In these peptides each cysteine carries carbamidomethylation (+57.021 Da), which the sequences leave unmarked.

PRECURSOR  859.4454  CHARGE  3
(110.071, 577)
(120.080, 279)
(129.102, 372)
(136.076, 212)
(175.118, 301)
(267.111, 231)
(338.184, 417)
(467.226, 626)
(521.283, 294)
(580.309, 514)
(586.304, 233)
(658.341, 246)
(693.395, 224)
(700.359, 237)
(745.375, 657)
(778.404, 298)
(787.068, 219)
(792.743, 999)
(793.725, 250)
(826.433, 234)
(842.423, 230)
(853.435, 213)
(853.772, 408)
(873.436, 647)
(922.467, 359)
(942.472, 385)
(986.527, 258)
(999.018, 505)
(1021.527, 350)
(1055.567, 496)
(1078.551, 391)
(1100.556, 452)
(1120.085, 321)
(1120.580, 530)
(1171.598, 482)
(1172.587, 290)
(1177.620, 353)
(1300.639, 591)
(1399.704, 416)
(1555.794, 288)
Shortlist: {"VTHELLDNVGVVEANLQSHAQFR": "99%"}
Formula: C112H178N34O36 | Precursor error: +0.0 ppm | Bonds covered: 18 of 22 | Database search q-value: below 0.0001 | Precursor neutral mass: 2575.314 Da | Order not fixed by the main ion series: V1-T2, D7-N8, A20-F22
Explained peaks: [(110.071, "imm(H)"), (120.080, "imm(F)"), (175.118, "y1"), (267.111, "internal HE"), (338.184, "b3"), (467.226, "b4"), (521.283, "y4"), (580.309, "b5"), (586.304, "y10++"), (658.341, "y5"), (693.395, "b6"), (700.359, "y12++"), (745.375, "y6"), (778.404, "y14++"), (792.743, "y21+++"), (853.435, "parent-H2O+++"), (853.772, "parent-NH3+++"), (873.436, "y7"), (922.467, "b8"), (942.472, "y17++"), (986.527, "y8"), (999.018, "y18++"), (1021.527, "b9"), (1055.567, "y19++"), (1078.551, "b10"), (1100.556, "y9"), (1120.085, "y20++"), (1120.580, "y20++ isotope"), (1171.598, "y10"), (1177.620, "b11"), (1300.639, "y11"), (1399.704, "y12"), (1555.794, "y14")]

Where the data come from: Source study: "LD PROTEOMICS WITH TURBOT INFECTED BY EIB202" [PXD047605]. Species of origin: Scophthalmus maximus. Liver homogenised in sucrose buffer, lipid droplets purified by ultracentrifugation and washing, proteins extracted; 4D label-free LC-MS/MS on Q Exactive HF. Sample conditions: material: liver lipid droplets; time: 48 hours post-injection; treatment: PBS injection (control). The digest was prepared with trypsin. MS2 spectra: HCD, acquired on Q Exactive HF.